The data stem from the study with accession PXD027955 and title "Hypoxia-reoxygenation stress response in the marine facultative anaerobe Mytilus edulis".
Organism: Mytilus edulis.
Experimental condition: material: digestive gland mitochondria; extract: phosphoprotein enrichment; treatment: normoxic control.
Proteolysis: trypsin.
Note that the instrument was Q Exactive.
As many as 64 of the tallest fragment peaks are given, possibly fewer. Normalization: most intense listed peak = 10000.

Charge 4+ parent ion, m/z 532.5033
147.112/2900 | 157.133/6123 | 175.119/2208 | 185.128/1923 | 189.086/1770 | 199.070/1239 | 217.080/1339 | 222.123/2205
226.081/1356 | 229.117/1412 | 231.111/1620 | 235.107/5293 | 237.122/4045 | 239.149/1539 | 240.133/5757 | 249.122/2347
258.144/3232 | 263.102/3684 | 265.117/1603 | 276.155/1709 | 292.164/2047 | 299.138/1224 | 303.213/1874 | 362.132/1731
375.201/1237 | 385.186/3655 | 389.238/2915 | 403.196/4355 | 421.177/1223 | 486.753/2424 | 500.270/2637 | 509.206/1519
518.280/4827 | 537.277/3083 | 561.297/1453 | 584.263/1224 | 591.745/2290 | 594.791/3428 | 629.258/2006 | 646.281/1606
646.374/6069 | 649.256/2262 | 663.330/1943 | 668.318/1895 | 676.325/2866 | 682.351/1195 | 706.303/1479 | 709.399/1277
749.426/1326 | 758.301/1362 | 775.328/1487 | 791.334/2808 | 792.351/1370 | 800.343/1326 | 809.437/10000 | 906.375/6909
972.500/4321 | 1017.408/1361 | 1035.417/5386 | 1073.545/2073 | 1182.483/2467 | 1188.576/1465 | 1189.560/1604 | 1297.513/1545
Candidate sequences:
1) QKYENEFDTYYKELEK (confidence 99%)
Modified residues: none
Mass error: -0.2 ppm
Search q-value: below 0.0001
From protein: LMAN1 (MEDL_54043, A0A8S3U7N4)
Protein positions: 263-278
Order not shown by the fragments: Q1-E6
Fragment ions:
147.112/2900 "y(1)" | 157.133/6123 "?" | 175.119/2208 "?" | 185.128/1923 "?" | 189.086/1770 "int(DT-CO)" | 199.070/1239 "int(DT-H2O)" | 217.080/1339 "int(DT)" | 222.123/2205 "?"
226.081/1356 "?" | 229.117/1412 "?" | 231.111/1620 "?" | 235.107/5293 "int(FD-CO)" | 237.122/4045 "int(TY-CO)" | 239.149/1539 "b(2)-H2O" | 240.133/5757 "b(2)-NH3" | 249.122/2347 "?"
258.144/3232 "y(2)-H2O" | 263.102/3684 "int(FD)" | 265.117/1603 "int(TY)" | 276.155/1709 "y(2)" | 292.164/2047 "int(KY)" | 299.138/1224 "?" | 303.213/1874 "?" | 362.132/1731 "?"
375.201/1237 "?" | 385.186/3655 "?" | 389.238/2915 "y(3)" | 403.196/4355 "b(3)-NH3" | 421.177/1223 "?" | 486.753/2424 "y(7)++" | 500.270/2637 "y(4)-H2O" | 509.206/1519 "?"
518.280/4827 "y(4)" | 537.277/3083 "y(8)++" | 561.297/1453 "?" | 584.263/1224 "?" | 591.745/2290 "?" | 594.791/3428 "y(9)++" | 629.258/2006 "?" | 646.281/1606 "b(5)-NH3"
646.374/6069 "y(5)" | 649.256/2262 "?" | 663.330/1943 "?" | 668.318/1895 "y(10)++" | 676.325/2866 "?" | 682.351/1195 "?" | 706.303/1479 "?" | 709.399/1277 "?"
749.426/1326 "?" | 758.301/1362 "?" | 775.328/1487 "b(6)-NH3" | 791.334/2808 "?" | 792.351/1370 "b(6)" | 800.343/1326 "?" | 809.437/10000 "y(6)" | 906.375/6909 "?"
972.500/4321 "y(7)" | 1017.408/1361 "?" | 1035.417/5386 "?" | 1073.545/2073 "y(8)" | 1182.483/2467 "?" | 1188.576/1465 "y(9)" | 1189.560/1604 "?" | 1297.513/1545 "?"
Probably mixed in: AILDFEDDDEEKR (3+, m/z 532.25): 175.119 -> y(1); 185.128 -> b(2); 303.213 -> y(2); 561.297 -> y(4); 676.325 -> y(5); 906.375 -> y(7); 1035.417 -> y(8); 1182.483 -> y(9); 1297.513 -> y(10)